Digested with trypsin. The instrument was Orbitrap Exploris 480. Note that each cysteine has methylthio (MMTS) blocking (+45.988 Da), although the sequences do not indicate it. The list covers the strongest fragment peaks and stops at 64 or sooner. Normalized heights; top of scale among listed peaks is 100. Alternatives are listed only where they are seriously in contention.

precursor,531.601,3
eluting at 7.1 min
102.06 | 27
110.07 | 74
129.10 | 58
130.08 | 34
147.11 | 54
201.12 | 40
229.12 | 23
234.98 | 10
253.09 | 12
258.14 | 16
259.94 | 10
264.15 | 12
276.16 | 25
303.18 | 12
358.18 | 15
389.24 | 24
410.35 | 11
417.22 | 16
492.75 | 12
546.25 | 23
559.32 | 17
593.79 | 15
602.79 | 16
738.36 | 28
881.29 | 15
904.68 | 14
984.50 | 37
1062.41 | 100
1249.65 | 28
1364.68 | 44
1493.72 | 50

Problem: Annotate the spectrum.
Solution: y1 147.11; y2 276.16; y3 389.24; y8 984.50; y8^2 492.75; y10 1249.65; y10^3 417.22; y11 1364.68; y12 1493.72; b2 229.12; b9^2 546.25; b10^2 602.79; y1-18 129.10; y1-17 130.08; y2-18 258.14; y12-18^2 738.36; b10-18^2 593.79; a2 201.12; internal DH 253.09; imm(E) 102.06; imm(H) 110.07

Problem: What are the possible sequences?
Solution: VEDHKHEESILEK, probability 99%